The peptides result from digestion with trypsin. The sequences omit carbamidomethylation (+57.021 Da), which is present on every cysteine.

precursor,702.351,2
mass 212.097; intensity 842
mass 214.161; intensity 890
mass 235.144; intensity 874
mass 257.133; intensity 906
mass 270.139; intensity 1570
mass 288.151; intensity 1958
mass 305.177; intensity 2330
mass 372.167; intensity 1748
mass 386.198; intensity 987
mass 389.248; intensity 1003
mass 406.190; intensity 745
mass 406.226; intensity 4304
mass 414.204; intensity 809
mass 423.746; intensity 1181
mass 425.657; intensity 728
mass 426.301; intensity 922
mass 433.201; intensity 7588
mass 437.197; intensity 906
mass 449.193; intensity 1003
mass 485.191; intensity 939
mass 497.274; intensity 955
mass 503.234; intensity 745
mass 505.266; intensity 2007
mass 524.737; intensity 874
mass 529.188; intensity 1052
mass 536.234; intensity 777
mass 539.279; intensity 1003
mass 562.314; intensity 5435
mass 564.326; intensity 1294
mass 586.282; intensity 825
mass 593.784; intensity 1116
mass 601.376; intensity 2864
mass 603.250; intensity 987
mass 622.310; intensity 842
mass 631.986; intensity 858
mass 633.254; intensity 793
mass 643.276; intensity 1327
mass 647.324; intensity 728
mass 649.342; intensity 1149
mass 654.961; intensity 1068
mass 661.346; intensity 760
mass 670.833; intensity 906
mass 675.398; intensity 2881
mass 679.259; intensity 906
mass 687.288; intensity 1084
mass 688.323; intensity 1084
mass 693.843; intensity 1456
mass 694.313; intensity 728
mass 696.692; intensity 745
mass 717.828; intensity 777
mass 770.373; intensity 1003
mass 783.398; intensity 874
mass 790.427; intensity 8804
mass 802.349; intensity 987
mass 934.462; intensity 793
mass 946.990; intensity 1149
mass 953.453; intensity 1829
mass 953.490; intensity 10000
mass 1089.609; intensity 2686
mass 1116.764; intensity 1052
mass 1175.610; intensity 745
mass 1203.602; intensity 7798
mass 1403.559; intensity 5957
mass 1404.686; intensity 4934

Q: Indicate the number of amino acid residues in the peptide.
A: Number of residues: 13.

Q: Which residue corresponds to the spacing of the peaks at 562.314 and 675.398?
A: The match is leucine or isoleucine (L/I): gap 113.084, residue mass 113.084.

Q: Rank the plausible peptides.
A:
1) SISYYDLGVTTGK | 99%

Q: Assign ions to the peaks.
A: 270.139 = b3-H2O, 288.151 = b3, 305.177 = y3, 406.226 = y4, 433.201 = b4-H2O, 529.188 = SYYD internal, 562.314 = y6, 593.784 = y11-NH3^2+, 675.398 = y7, 693.843 = prec-NH3^2+, 790.427 = y8, 953.490 = y9, 1203.602 = y11

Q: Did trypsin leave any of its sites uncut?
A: None were missed.

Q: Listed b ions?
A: b3.

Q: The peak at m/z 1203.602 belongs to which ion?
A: Peak m/z 1203.602 -> y11: the last 11 residues (SYYDLGVTTGK), charge 1+.

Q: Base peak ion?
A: That peak, m/z 953.490, is y9: the last 9 residues (YDLGVTTGK), charge 1+.